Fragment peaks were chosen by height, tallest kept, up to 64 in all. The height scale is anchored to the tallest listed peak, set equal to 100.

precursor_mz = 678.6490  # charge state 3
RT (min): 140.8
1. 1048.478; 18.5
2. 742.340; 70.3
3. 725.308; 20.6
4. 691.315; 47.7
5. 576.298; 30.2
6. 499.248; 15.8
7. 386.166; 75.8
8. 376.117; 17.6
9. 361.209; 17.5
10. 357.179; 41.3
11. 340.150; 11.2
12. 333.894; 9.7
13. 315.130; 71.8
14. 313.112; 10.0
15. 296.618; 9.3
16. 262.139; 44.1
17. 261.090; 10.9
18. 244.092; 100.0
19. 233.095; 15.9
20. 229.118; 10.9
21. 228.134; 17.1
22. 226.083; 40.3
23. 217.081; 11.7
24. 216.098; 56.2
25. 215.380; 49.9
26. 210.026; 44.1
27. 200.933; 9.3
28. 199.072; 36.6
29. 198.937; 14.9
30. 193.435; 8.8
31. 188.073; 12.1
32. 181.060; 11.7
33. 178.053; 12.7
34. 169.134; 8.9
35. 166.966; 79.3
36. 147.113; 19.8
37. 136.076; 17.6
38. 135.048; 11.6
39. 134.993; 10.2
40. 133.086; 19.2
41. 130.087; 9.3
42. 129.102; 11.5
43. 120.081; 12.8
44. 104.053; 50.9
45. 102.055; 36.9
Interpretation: NEAAINEIMEDLDTNVDK (0.99)
Modified residues: none | Molecular formula: C83H136N22O35S | Explained intensity: 67% | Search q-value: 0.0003 | Order not fixed by the main ion series: N1-E2, N6-E7, I8-M9, E10-D13, T14-N15
Fragment assignments: Imm-E (102.055) | Imm-M (104.053) | y1-H2O+ (129.102) | y1-NH3+ (130.087) | y1+ (147.113) | DT-H2O internal (199.072) | a2+ (216.098) | DT internal (217.081) | b2-H2O+ (226.083) | IN internal (228.134) | DL internal (229.118) | ME-CO internal (233.095) | b2+ (244.092) | ME internal (261.090) | y2+ (262.139) | b3+ (315.130) | INE internal (357.179) | y3+ (361.209) | MED internal (376.117) | b4+ (386.166) | b5+ (499.248) | y5+ (576.298) | b7-NH3+ (725.308) | b7+ (742.340) | y9+ (1048.478)

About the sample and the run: Enzyme: trypsin. The spectra were recorded on Q Exactive HF.